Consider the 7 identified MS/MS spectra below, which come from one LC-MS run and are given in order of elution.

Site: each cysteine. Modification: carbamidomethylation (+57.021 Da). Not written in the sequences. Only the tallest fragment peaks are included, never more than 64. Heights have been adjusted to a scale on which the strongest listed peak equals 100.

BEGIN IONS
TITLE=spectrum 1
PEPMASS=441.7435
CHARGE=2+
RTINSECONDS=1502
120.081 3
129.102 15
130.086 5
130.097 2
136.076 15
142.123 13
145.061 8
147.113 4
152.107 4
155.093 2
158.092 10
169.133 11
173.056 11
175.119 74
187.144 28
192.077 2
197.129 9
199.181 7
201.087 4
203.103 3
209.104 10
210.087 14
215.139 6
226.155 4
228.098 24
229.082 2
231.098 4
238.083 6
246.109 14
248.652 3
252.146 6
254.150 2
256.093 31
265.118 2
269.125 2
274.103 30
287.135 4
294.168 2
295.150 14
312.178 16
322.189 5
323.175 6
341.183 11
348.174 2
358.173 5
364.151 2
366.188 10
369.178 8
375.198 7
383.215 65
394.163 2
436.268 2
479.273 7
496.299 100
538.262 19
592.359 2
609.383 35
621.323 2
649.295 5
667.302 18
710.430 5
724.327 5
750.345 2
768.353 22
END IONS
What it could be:
1. DGTIIAHR (99%)
Assignments:
145.061,a2+
158.092,y1-NH3+
173.056,b2+
175.119,y1+
209.104,internal AH
246.109,a3+
248.652,y4++
256.093,b3-H2O+
274.103,b3+
294.168,y2-H2O+
295.150,y2-NH3+
312.178,y2+
322.189,internal IAH
366.188,y3-NH3+
369.178,b4-H2O+
383.215,y3+
479.273,y4-NH3+
496.299,y4+
592.359,y5-NH3+
609.383,y5+
710.430,y6+
Likely also present: ITEYAER, 2+, precursor 441.22. Ions: b2+ 215.139, y3+ 375.198, y4+ 538.262, y5+ 667.302, y6+ 768.353

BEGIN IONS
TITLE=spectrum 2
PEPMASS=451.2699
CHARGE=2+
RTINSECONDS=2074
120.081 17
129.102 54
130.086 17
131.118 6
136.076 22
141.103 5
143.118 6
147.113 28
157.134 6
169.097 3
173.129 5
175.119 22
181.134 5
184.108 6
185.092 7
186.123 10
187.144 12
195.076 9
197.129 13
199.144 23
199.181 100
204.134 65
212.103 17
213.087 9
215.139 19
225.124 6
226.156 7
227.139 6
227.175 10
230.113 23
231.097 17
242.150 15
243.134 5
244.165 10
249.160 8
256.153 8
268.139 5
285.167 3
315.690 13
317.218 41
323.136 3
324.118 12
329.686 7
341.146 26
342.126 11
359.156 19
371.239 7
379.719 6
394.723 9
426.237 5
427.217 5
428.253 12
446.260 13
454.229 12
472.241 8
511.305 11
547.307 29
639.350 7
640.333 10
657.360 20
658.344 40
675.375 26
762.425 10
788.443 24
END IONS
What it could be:
1. IIQTEIGK (99%)
Assignments:
129.102,y1-H2O+
130.086,y1-NH3+
147.113,y1+
186.123,y2-H2O+
199.181,a2+
204.134,y2+
212.103,internal QT-H2O
213.087,internal TE-H2O
215.139,internal EI-CO
225.124,internal EI-H2O
227.175,b2+
230.113,internal QT
231.097,internal TE
242.150,internal IQ
243.134,internal EI
317.218,y3+
341.146,internal QTE-H2O
359.156,internal QTE
428.253,y4-H2O+
446.260,y4+
472.241,internal IQTE
547.307,y5+
657.360,y6-H2O+
658.344,y6-NH3+
675.375,y6+
788.443,y7+

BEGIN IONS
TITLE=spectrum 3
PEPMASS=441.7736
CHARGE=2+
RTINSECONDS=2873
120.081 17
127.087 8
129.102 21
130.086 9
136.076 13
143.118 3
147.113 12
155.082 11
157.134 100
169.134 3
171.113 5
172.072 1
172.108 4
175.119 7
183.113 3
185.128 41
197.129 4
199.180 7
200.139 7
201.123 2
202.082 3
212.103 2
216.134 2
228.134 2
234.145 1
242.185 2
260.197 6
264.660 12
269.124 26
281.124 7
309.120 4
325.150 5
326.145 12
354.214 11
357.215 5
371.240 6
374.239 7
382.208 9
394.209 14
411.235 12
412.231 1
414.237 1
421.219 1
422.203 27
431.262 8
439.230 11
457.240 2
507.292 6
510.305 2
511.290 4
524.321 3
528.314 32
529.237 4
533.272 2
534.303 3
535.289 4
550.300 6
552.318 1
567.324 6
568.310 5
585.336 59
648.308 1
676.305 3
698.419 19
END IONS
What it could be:
1. ALIGPGNLK (99%)
Assignments:
127.087,internal GP-CO
129.102,y1-H2O+
130.086,y1-NH3+
143.118,internal IG-CO
147.113,y1+
155.082,internal GP
157.134,a2+
171.113,internal IG
172.072,internal GN
185.128,b2+
200.139,internal NL-CO
212.103,internal GPG
216.134,y4++
228.134,internal NL
242.185,y2-H2O+
260.197,y2+
264.660,y5++
269.124,internal PGN
326.145,internal GPGN
357.215,y3-NH3+
374.239,y3+
382.208,internal PGNL
414.237,y4-NH3+
431.262,y4+
511.290,y5-NH3+
528.314,y5+
568.310,y6-NH3+
585.336,y6+
698.419,y7+

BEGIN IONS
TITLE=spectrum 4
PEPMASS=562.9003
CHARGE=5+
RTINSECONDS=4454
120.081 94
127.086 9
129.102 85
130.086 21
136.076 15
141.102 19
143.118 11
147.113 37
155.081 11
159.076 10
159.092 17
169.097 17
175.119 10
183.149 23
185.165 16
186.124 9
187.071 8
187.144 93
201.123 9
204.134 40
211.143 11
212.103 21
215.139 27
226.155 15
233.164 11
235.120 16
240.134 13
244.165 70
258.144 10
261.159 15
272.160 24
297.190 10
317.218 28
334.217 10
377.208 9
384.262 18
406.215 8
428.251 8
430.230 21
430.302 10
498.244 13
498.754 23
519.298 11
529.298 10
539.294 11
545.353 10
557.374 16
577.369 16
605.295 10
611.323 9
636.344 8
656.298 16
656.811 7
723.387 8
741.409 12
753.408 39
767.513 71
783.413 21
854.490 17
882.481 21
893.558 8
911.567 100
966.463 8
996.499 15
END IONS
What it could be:
1. KEFAEFVDKGCPLVIGGPLPHVMAAK (90%)
Assignments:
120.081,imm. F
129.102,y1-H2O+
130.086,y1-NH3+
147.113,y1+
201.123,y2-NH3+
212.103,internal GGP
240.134,b2-H2O+
258.144,b2+
272.160,y3-NH3+
377.208,y7++
519.298,y5+
539.294,y11++
605.295,b5+
656.298,b11++
753.408,y7+
966.463,b8+

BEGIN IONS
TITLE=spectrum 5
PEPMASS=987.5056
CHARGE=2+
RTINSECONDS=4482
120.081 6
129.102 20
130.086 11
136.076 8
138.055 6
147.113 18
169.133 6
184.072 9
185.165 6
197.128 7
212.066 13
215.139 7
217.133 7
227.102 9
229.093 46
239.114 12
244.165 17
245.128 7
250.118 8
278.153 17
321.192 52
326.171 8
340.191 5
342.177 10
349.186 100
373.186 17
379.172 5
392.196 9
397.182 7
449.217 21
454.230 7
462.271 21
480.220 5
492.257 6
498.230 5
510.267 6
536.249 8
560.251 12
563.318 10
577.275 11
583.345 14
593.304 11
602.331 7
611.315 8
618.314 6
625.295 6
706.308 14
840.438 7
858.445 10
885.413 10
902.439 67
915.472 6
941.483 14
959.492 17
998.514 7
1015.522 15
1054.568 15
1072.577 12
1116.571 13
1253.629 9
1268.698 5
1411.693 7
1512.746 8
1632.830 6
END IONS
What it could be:
1. NNIPFQYVSQEAPELPK (90%)
Assignments:
120.081,imm. F
129.102,y1-H2O+
130.086,y1-NH3+
136.076,imm. Y
147.113,y1+
212.066,b2-NH3+
229.093,b2+
244.165,y2+
342.177,b3+
583.345,y5+
998.514,y9+
1632.830,y14+

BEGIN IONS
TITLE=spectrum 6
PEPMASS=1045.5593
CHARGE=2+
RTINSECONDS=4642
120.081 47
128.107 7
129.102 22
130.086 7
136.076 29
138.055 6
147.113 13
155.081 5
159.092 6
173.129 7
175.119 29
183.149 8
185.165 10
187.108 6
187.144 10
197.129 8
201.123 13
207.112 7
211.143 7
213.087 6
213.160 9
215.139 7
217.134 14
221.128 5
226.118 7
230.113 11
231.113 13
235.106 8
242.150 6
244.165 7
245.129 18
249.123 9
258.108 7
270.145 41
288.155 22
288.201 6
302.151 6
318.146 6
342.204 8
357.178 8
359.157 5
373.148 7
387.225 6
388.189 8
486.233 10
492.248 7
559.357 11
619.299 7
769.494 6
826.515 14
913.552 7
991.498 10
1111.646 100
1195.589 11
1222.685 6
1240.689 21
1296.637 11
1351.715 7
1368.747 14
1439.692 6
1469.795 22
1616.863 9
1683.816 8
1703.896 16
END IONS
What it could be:
1. SSLVSFTQEPTSGPIGTLIR (99%)
Assignments:
120.081,imm. F
155.081,internal GP
173.129,internal SL-CO
175.119,y1+
183.149,internal PI-CO
185.165,internal LV-CO
187.108,internal VS
187.144,internal TL-CO
197.129,internal TL-H2O
201.123,internal SL
207.112,internal SF-CO
211.143,internal PI
213.160,internal LV
215.139,internal TL
221.128,internal FT-CO
230.113,internal TQ
231.113,internal FT-H2O
235.106,internal SF
249.123,internal FT
258.108,internal QE
270.145,b3-H2O+
288.155,b3+
288.201,y2+
359.157,internal TQE
387.225,b4+
559.357,y5+
769.494,y7+
826.515,y8+
913.552,y9+
1111.646,y11+
1222.685,y12-H2O+
1240.689,y12+
1351.715,y13-NH3+
1368.747,y13+
1469.795,y14+
1616.863,y15+
1703.896,y16+

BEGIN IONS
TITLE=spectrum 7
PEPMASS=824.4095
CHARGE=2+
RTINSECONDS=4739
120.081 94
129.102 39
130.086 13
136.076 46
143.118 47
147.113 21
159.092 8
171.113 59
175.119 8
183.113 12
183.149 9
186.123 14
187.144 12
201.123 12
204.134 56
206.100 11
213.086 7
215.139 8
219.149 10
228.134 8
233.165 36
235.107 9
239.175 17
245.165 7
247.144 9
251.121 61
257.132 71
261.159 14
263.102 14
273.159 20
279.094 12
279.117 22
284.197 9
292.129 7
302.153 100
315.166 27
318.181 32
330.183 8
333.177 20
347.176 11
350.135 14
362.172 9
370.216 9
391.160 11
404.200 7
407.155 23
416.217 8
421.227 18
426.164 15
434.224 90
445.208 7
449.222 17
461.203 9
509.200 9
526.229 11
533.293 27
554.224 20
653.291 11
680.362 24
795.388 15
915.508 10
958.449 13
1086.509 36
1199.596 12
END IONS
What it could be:
1. GLMFIGAYDFVTEGK (99%)
Assignments:
120.081,imm. F
129.102,y1-H2O+
130.086,y1-NH3+
136.076,imm. Y
143.118,a2+
147.113,y1+
171.113,b2+
183.113,internal VT-H2O
186.123,y2-H2O+
201.123,internal VT
204.134,y2+
219.149,internal FV-CO
233.165,internal FI-CO
235.107,internal AY
247.144,internal FV
251.121,internal MF-CO
261.159,internal FI
263.102,internal DF
279.117,internal MF
292.129,internal GAY
302.153,b3+
315.166,y3-H2O+
318.181,internal FIG
333.177,y3+
350.135,internal AYD
362.172,internal DFV
407.155,internal GAYD
416.217,y4-H2O+
421.227,a4+
426.164,internal YDF
434.224,y4+
449.222,b4+
533.293,y5+
680.362,y6+
795.388,y7+
958.449,y8+
1086.509,y10+
1199.596,y11+

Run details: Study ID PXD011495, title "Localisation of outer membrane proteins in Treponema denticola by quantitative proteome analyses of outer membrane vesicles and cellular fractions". The sample material stems from Treponema denticola ATCC 35405. Recorded for this sample: strain: ATCC 35405. The proteins had been digested by trypsin. These spectra were measured on Q Exactive.